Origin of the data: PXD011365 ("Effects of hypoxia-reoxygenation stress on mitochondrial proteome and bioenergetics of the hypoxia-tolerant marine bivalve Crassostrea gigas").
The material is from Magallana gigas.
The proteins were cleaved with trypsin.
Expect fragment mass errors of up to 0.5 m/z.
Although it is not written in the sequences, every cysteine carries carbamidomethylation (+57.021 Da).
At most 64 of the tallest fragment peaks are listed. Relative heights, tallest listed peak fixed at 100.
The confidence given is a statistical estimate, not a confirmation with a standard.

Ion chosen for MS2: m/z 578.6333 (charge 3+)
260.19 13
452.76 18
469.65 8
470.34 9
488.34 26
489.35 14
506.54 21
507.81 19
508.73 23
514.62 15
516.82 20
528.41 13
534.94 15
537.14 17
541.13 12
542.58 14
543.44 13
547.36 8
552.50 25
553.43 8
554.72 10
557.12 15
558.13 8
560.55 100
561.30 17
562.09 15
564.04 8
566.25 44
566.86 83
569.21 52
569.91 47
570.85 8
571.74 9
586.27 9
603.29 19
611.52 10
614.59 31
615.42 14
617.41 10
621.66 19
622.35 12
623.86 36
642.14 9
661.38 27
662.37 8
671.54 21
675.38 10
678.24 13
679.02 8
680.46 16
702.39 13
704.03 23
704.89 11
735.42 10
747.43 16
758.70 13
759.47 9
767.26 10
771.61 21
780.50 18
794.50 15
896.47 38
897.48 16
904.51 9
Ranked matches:
- SSSLLDVQNETATQIK - 99%
Formula: C72H124N20O29
Theoretical neutral mass: 1732.8843 Da
Bond coverage: 10 of 15
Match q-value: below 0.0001
Explained peaks:
y2 260.19
y8^2+ 452.76
b5-18 470.34
b5 488.34
y9^2+ 516.82
y5 560.55
y10^2+ 566.25
b6 603.29
b12-18^2+ 614.59
y6 661.38
y6 M+1 662.37
y12^2+ 680.46
b7 702.39
y14^2+ 780.50
b15^2+ 794.50
y8 904.51